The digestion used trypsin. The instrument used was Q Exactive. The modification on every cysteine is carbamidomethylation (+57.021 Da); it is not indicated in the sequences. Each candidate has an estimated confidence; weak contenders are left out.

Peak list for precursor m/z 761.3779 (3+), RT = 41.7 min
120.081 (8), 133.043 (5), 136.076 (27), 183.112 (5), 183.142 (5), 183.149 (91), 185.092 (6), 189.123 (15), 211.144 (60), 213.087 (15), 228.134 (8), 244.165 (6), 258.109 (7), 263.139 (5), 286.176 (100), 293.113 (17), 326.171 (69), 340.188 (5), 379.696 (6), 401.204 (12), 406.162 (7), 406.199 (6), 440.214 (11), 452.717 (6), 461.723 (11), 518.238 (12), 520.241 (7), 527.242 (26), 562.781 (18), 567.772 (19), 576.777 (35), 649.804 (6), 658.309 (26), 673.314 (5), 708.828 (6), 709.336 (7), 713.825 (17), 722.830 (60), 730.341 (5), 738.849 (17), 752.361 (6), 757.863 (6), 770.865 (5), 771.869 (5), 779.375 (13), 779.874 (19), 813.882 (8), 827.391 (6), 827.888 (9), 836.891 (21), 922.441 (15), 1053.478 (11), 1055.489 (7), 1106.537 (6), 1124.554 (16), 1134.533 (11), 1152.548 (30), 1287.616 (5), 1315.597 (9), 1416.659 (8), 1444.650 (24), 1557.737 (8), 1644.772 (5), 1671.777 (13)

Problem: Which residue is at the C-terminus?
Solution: Glycine, symbol G.

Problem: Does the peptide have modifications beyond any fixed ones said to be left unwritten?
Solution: Negative.

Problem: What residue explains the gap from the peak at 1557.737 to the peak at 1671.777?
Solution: Peak-to-peak difference 114.040; matches asparagine (N), residue mass 114.043.

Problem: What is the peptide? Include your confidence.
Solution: EGALHREEMVYELNPLDPLG, high, 99%

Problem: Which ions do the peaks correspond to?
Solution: y3 (286.18), PL-CO internal (183.15), PLD internal (326.17), b12++ (722.83), PL internal (211.14), b10++ (576.78), b10 (1152.55), immonium Y (136.08), b9++ (527.24), b11++ (658.31), b12 (1444.65), b13++ M+1 (779.87), b10-H2O++ (567.77), b12-H2O++ (713.83), YE internal (293.11), a10 (1124.55), b8 (922.44), y2 (189.12), DP internal (213.09), b13++ (779.38), b14 (1671.78), y4 (401.20), b9-H2O++ (518.24), b9 (1053.48), NPLD internal (440.21), b10-H2O (1134.53), b8++ (461.72), b14-NH3++ (827.89), LN internal (228.13), b13 (1557.74), a12 (1416.66), b3 (258.11), YELN internal (520.24), YEL internal (406.20), b14-H2O++ (827.39), DP-CO internal (185.09), b8-H2O++ (452.72), VY internal (263.14), b13-NH3++ (770.87)

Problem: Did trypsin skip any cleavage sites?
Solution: 1 missed: after R6.

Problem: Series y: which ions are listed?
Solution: y2, y3 and y4.